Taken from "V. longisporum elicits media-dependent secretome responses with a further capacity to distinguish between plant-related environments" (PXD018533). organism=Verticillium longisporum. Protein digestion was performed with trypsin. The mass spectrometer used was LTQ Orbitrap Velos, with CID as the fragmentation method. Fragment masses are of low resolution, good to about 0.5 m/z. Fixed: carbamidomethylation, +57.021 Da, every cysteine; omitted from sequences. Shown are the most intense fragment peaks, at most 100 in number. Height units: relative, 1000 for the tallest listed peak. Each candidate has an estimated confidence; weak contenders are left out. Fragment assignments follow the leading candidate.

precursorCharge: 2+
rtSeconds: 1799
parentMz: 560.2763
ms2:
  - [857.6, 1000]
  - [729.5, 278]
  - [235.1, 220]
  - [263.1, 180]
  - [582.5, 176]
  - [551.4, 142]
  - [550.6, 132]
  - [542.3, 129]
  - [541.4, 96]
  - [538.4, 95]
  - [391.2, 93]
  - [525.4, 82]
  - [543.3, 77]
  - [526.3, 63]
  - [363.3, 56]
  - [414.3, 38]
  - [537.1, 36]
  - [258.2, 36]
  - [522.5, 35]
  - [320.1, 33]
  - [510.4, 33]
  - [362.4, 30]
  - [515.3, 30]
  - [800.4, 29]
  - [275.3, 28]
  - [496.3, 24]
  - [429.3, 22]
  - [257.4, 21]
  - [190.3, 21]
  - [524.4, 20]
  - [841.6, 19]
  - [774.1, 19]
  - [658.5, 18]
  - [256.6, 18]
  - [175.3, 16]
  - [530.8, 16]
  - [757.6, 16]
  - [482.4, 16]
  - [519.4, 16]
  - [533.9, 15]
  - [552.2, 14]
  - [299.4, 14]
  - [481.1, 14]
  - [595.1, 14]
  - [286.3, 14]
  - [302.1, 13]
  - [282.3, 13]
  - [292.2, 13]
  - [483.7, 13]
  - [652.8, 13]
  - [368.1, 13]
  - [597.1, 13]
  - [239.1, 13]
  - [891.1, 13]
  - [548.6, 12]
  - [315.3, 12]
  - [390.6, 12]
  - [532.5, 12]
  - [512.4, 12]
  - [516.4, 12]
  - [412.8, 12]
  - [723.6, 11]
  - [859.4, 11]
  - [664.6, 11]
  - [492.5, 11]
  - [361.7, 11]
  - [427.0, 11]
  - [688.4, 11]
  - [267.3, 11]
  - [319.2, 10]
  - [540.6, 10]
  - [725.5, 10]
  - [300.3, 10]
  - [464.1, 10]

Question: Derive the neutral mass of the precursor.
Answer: Mass (neutral) 1118.538 Da, computed as (m/z − 1.00728) × 2.

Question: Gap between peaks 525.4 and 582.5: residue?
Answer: The interval measures 57.1 and matches glycine (G), residue mass 57.0.

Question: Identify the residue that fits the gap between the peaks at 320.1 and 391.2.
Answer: With a residue mass of 71.0, alanine (A) matches the gap of 71.1.

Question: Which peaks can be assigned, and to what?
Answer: 857.6 y9, 729.5 y7, 235.1 a2, 263.1 b2, 582.5 y6, 551.4 precursor-H2O²⁺, 538.4 b5, 391.2 b4, 525.4 y5, 363.3 a4, 320.1 b3, 510.4 a5, 362.4 y4, 800.4 y8, 429.3 y9²⁺

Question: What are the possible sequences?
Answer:
1. YVGAFGYTGGK (prob. 0.99)

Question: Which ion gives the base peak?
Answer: Peak at m/z 857.6, assigned y9: the last 9 residues (GAFGYTGGK), charge 1+.

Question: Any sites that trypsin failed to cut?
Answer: No missed sites.